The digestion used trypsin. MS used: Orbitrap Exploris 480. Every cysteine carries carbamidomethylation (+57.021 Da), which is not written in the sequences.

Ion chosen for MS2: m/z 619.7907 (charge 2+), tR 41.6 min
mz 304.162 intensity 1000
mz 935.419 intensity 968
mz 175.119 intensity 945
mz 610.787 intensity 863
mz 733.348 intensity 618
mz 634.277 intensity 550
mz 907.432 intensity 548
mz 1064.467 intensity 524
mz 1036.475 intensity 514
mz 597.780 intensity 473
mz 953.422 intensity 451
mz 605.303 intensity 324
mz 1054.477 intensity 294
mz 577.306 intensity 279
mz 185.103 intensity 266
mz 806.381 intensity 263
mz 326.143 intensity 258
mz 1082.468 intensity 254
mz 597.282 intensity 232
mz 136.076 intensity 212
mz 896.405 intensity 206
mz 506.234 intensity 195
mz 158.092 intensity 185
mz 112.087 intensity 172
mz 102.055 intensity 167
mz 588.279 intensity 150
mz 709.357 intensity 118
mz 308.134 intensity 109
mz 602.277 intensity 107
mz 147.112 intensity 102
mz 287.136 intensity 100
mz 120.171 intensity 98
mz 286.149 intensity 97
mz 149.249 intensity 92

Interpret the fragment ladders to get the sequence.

Precursor record: m/z 619.7907 | charge 2+ | neutral mass 1237.567 Da.

y series (read from the C-terminus; start 19.018, water plus a proton):
y1 175.119: +156.101 = R
y2 304.162: +129.043 = E
y ion 634.277: +330.115 = a gap, not read here
y ion 733.348: +99.071 = V
y ion 896.405: +163.057 = Y
y ion 953.422: +57.017 = G
y ion 1054.477: +101.055 = T
Last y -> MH+ (whole peptide): 184.10 = maybe P + S; order not shown

Reading the b ions from the N-terminus, with a proton (1.007) as the start:
b ion 185.103: +184.096 = maybe P + S; order not shown
b ion 286.149: +101.046 = T
b ion 506.234: +220.085 = maybe G + Y; order not shown
b ion 605.303: +99.069 = V
b ion 806.381: +201.078 = maybe N + S; order not shown
b ion 935.419: +129.038 = E
b ion 1064.467: +129.048 = E
Spacing between the final b ion and MH+ minus water: 156.10 = R

So far the sequence reads [184.096 Da]TGYV[201.078 Da]EER, with masses in place of the unread parts.

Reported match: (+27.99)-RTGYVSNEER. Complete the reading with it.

(+27.99)-R accounts for the 184.096 gap (calc. 184.096).
SN accounts for the 201.078 gap (calc. 201.075).
Peptide mass: 1237.569 Da (calculated).

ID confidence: 0.90
Assigned peaks: 304.162 is y2+ | 935.419 is b8+ | 175.119 is y1+ | 610.787 is parent-H2O++ | 733.348 is y6+ | 634.277 is y5+ | 1064.467 is b9+ | 1036.475 is y9-H2O+ | 953.422 is y8+ | 605.303 is b5+ | 1054.477 is y9+ | 577.306 is a5+ | 185.103 is b1+ | 806.381 is b7+ | 326.143 is b3-NH3+ | 136.076 is immonium Y | 896.405 is y7+ | 506.234 is b4+ | 158.092 is y1-NH3+ | 112.087 is immonium R-NH3 | 102.055 is immonium E | 588.279 is b5-NH3+ | 287.136 is y2-NH3+ | 286.149 is b2+